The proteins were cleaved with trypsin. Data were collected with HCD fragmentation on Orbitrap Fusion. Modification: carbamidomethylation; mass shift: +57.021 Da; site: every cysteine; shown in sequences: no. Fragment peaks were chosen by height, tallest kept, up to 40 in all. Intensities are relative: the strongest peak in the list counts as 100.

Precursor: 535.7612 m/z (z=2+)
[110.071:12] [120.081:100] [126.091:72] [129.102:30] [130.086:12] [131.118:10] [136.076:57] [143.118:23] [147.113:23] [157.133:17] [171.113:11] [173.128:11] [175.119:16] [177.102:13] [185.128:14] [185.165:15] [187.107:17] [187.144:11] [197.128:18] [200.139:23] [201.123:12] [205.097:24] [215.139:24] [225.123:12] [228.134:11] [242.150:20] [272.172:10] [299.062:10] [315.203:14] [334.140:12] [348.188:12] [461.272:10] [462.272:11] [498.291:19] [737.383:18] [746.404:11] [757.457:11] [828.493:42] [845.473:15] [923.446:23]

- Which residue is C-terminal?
  Lysine, symbol K.

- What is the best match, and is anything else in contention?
  FGEFEINSK, probability 0.99

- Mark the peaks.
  [(120.081, "imm F"), (129.102, "y1-H2O"), (205.097, "b2"), (923.446, "y8"), (147.113, "y1"), (737.383, "y6"), (177.102, "a2"), (348.188, "y3"), (334.140, "b3"), (130.086, "y1-NH3"), (461.272, "y4")]

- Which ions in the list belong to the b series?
  b2 and b3.

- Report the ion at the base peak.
  m/z 120.081 is assigned as imm F, that is, the immonium ion of phenylalanine.

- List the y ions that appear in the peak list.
  y1, y3, y4, y6 and y8.